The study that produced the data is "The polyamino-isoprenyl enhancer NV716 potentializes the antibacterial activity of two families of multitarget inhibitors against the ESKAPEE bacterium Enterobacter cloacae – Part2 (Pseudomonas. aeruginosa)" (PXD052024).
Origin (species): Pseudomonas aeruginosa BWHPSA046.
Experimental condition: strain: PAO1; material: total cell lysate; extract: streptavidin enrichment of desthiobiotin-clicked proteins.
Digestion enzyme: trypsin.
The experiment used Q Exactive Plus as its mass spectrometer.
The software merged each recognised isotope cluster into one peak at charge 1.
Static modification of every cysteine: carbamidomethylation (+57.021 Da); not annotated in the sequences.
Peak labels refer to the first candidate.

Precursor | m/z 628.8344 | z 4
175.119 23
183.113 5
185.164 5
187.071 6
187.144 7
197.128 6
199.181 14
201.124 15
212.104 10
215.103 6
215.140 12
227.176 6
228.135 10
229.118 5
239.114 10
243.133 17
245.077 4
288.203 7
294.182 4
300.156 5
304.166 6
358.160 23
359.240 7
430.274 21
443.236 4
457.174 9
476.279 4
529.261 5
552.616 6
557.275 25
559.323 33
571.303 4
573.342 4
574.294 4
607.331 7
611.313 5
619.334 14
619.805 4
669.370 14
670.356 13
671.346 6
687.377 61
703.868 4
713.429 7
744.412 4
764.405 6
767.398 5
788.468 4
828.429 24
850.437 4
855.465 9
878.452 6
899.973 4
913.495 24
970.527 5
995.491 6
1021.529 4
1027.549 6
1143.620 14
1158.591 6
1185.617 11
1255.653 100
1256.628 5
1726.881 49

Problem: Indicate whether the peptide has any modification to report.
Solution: No reportable modification.

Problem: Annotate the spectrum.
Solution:
y1 +R	175.12
y2 +L	288.20
y3 +A	359.24
y4 +A	430.27
y5 +E	559.32
y6 +Q	687.38
y16++	850.44
b2 +LE	243.13
b3 +D	358.16
b10	1021.53
b11 +H	1158.59
b12 +P	1255.65
b16++	828.43
b16+++	552.62
b17 +A	1726.88
y6-H2O	669.37
y6-NH3	670.36
a2	215.14
GE internal	187.07
DI-CO internal	201.12
VQ internal	228.14
DI internal	229.12
ED internal	245.08
DIA internal	300.16

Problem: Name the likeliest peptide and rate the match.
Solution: LEDIAGTIHAHPTLGEAVQEAALR
Estimated probability: 99%

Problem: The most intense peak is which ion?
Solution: m/z 1255.653 is labelled b12, which refers to the first 12 residues (LEDIAGTIHAHP), charge 1+.

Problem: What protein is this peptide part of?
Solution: Dihydrolipoyl dehydrogenase (lpdV, Q9I1L9), residues 433 to 456.